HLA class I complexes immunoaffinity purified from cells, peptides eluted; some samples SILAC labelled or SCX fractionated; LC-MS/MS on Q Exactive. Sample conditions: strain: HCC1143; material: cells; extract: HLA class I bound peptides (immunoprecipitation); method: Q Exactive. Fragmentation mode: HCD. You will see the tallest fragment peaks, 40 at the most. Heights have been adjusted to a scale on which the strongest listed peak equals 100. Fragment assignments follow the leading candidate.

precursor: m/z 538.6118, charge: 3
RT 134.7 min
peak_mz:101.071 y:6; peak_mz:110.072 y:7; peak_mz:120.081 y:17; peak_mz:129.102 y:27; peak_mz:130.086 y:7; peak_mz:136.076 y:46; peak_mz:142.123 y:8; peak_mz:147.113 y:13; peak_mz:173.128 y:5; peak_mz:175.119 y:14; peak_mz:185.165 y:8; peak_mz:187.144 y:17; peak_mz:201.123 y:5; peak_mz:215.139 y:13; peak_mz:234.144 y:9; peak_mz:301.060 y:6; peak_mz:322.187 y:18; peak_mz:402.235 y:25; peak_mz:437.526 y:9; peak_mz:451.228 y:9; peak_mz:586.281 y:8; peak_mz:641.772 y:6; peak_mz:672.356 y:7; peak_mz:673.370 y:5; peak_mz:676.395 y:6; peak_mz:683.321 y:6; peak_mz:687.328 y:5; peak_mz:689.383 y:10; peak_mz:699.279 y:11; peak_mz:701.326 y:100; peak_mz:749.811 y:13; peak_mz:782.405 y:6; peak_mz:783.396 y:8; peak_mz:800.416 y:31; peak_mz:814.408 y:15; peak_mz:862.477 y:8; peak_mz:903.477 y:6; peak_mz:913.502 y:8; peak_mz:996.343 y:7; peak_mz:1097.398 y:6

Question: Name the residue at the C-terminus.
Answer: R = arginine.

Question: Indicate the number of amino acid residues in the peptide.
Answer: Residues: 13.

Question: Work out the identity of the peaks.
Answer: y1 +R 175.119, y2 +F 322.187, y3 +E 451.228, y5 +YS 701.326, y6 +I 814.408, b2 +LT 215.139, b6 672.356, b7 +Q 800.416, b8 +I 913.502, y5-18 683.321, b7-18 782.405, a2 187.144, imm. Q 101.071, imm. F 120.081, imm. Y 136.076

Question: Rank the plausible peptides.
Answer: LTKVDDQIYSEFR 99%